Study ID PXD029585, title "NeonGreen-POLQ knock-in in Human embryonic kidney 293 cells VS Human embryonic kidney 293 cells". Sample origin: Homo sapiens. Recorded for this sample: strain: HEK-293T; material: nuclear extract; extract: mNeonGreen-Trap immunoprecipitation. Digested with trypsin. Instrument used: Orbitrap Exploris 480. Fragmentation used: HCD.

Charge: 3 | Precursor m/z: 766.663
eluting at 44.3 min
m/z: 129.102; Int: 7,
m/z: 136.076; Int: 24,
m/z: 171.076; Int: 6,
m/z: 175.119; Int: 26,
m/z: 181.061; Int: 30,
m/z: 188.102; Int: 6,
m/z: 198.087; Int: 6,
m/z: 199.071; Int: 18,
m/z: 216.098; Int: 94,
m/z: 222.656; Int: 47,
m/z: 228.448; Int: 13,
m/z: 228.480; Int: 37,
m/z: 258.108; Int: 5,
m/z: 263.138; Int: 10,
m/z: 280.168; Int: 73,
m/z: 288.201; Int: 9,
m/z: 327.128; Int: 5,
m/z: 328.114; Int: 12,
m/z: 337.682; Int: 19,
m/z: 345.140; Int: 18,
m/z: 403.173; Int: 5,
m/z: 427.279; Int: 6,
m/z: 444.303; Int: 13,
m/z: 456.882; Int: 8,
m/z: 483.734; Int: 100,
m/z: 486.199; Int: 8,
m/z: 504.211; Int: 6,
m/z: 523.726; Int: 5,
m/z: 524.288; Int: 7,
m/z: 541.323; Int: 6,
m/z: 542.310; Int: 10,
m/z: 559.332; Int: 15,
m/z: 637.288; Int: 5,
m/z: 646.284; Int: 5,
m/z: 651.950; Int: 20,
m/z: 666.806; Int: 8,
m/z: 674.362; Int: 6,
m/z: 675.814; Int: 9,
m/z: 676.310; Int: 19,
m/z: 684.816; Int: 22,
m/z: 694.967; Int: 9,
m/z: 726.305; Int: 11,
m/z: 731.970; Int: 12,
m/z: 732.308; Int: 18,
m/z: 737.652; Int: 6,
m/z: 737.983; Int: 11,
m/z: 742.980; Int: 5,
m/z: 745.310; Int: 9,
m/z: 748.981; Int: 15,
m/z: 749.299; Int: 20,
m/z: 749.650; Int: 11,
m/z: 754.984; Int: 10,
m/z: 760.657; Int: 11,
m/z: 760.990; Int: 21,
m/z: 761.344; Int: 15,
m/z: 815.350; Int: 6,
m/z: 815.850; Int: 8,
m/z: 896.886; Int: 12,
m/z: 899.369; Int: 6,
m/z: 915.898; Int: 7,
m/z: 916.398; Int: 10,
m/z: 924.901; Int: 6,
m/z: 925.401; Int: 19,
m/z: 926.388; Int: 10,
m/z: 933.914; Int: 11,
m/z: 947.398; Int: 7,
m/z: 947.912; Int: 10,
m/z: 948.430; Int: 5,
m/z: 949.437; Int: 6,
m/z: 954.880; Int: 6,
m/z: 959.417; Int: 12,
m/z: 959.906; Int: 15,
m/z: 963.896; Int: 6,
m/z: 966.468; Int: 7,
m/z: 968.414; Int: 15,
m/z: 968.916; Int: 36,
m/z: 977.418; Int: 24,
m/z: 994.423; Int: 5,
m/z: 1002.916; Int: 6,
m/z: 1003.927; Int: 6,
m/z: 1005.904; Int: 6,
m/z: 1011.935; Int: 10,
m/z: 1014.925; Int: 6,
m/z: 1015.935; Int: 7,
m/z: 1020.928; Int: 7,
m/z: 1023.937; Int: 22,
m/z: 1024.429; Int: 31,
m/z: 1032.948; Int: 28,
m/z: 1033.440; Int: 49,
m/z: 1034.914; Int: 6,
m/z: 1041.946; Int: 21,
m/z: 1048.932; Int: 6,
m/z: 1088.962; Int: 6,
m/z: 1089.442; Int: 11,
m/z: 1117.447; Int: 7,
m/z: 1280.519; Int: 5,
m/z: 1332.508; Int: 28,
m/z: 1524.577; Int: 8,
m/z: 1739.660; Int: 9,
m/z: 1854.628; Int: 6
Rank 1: SQESGYYDRMDYEDDRLR - 0.99
Molecular formula: C95H140N28O37S; Calculated mass: 2296.9655 Da; Intensity explained: 64%; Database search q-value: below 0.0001; Protein's organism: Homo sapiens; Precursor neutral mass: 2296.967 Da
Peaks accounted for: 483.734 is y7^2+, 216.098 is b2, 280.168 is y4^2+, 1033.440 is y16-17^2+, 222.656 is y3^2+, 968.916 is y15-17^2+, 1332.508 is b11, 1032.948 is y16-18^2+, 175.119 is y1, 136.076 is immonium Y, 977.418 is y15^2+, 684.816 is y10^2+, 1041.946 is y16^2+, 760.990 is parent-17^3+, 651.950 is y15^3+, 925.401 is y14-17^2+, 676.310 is y10-17^2+, 337.682 is y5^2+, 199.071 is b2-17, 345.140 is b3, 968.414 is y15-18^2+, 559.332 is y4, 444.303 is y3, 896.886 is y13-17^2+, 328.114 is b3-17, 760.657 is parent-18^3+, 737.983 is y17^3+ 13C, 933.914 is y14^2+, 542.310 is y4-17, 1739.660 is b14, 288.201 is y2, 694.967 is y16^3+, 675.814 is y10-18^2+, 815.850 is y12-17^2+ 13C, 966.468 is y7, 427.279 is y3-17, 674.362 is y5, 1005.904 is b16^2+, 737.652 is y17^3+, 198.087 is b2-18, 815.350 is y12-17^2+, 541.323 is y4-18, 924.901 is y14-18^2+, 188.102 is a2, 949.437 is y7-17, 258.108 is int QE, 327.128 is b3-18, 403.173 is int DRM